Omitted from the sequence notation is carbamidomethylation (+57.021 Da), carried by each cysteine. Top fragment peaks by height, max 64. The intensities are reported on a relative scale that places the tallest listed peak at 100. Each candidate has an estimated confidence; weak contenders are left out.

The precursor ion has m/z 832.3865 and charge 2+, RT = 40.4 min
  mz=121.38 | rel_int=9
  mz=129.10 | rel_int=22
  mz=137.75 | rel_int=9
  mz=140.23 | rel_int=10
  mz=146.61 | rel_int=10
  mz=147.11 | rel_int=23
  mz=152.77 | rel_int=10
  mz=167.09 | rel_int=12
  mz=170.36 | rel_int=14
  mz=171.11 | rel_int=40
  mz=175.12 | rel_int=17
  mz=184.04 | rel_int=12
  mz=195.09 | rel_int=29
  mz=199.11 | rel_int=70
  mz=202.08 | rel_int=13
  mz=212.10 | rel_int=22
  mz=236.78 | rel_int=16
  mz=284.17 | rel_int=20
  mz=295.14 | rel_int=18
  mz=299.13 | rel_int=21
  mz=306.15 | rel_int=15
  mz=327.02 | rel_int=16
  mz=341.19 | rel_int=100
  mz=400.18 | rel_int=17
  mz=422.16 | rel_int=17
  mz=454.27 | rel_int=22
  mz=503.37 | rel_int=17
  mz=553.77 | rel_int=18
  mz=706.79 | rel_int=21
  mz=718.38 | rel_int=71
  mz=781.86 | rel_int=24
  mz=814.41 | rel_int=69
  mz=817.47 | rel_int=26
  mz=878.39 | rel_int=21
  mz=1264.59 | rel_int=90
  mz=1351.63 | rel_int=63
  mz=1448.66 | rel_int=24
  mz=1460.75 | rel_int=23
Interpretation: TPNSGTCEVTYIGHK
Estimated probability: 99%
Modifications: only the fixed ones | Precursor mass error: -5.2 ppm | Intensity explained: 68% | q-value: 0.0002 | Source protein: General transcriptional corepressor TUP1 (TUP1, P16649) | Protein positions: 616-630 | Protein's organism: Saccharomyces cerevisiae | Residues whose order the peaks leave open: G5-T6, C7-V9, T10-Y11
Labelled peaks: y1 (147.11), y2 (284.17), y3 (341.19), y4 (454.27), y6 (718.38), y9²⁺ (553.77), y11 (1264.59), y12 (1351.63), y14²⁺ (781.86), b2 (199.11), b4 (400.18), y1-H2O (129.10), y13-NH3 (1448.66), b3-H2O (295.14), a2 (171.11), int(GH-CO) (167.09), int(GH) (195.09), int(NS) (202.08), int(PN) (212.10), int(PNS) (299.13)

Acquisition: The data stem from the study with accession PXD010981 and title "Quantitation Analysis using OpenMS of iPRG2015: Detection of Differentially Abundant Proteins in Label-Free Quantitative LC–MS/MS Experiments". The sample was prepared from Saccharomyces cerevisiae. Benchmark study testing how statistical analysis affects the detection of differentially abundant proteins in label-free LC-MS/MS. Four samples with a constant yeast tryptic digest background were spiked with six proteins at different known amounts, and each sample was analysed in three acquisitions. This project holds the OpenMS analysis exported to mzTab. The digest was prepared with trypsin. Measured on Q Exactive (HCD).